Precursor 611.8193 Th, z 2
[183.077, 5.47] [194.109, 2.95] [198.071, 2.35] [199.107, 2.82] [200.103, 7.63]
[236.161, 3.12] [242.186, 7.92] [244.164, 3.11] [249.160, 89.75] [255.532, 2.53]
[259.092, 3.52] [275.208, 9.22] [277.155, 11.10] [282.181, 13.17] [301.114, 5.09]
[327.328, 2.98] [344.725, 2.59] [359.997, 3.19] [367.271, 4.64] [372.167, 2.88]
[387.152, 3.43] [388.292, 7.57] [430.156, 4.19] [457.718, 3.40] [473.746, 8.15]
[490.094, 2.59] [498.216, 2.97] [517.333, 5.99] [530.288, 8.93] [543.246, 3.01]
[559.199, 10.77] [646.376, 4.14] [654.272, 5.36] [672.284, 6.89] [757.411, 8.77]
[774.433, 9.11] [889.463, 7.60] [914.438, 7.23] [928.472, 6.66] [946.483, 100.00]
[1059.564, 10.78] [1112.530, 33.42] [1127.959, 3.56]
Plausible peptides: {"YLGDQEELKK": "99%"}
Modifications: none; Elemental formula: C54H87N13O19; Calculated monoisotopic mass: 1221.6241 Da; Precursor error: -0.1 ppm; Share of listed intensity explained: 69%; Termini: one end was not made by the enzyme; Order not shown by the fragments: none
Peak assignments: 242.186 [int. LK]; 249.160 [a2]; 259.092 [int. EE]; 275.208 [y2]; 277.155 [b2]; 301.114 [int. GDQ]; 387.152 [int. QEE]; 388.292 [y3]; 430.156 [int. GDQE]; 473.746 [y8²⁺]; 517.333 [y4]; 530.288 [y9²⁺]; 646.376 [y5]; 757.411 [y6-NH3]; 774.433 [y6]; 889.463 [y7]; 928.472 [y8-H2O]; 946.483 [y8]; 1059.564 [y9]

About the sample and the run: The sample was prepared from Chlorobaculum tepidum TLS. Recorded for this sample: material: whole cell lysate; time: 40 hours post incubation. Enzyme: trypsin. Fragmented using HCD.